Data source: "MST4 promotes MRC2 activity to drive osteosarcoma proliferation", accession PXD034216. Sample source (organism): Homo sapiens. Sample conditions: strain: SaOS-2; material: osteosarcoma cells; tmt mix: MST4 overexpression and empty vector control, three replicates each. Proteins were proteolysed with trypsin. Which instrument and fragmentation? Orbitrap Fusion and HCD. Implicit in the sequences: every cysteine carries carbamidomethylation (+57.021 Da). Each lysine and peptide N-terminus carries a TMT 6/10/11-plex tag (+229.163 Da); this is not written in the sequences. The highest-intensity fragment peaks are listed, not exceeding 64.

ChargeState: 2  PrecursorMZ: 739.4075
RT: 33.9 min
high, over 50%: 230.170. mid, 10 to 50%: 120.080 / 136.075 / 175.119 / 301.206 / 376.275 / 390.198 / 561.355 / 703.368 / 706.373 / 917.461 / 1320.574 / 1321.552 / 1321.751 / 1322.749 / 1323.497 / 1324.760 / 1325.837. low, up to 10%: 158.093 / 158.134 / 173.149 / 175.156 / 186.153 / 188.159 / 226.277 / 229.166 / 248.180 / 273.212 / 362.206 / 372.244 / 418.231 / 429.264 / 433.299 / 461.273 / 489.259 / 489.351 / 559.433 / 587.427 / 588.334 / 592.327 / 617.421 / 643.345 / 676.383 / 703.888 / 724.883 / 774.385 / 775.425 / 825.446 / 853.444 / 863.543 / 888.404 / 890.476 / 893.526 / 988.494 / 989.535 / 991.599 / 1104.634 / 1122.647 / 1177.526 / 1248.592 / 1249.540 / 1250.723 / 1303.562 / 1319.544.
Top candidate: CVVDVDANK
Match confidence: 99%
PTMs: only the fixed ones
Formula: C57[13C]8H110N14[15N]2O20S
Matched intensity: 34%
Cleavages seen: 8 of 8
Protein: Kinesin-like protein KIF13B (KIF13B, Q9NQT8)
Residues: 26-34
Neutral mass: 1476.800 Da
Fragment matches: tag ion = 230.17, a1 = 362.21, y1 = 376.28, b1 = 390.20, a2 = 461.27, y3 = 561.36, b3 = 588.33, y4 = 676.38, b4 = 703.37, y6 = 890.48, b6 = 917.46, b7 = 988.49, y7 = 989.54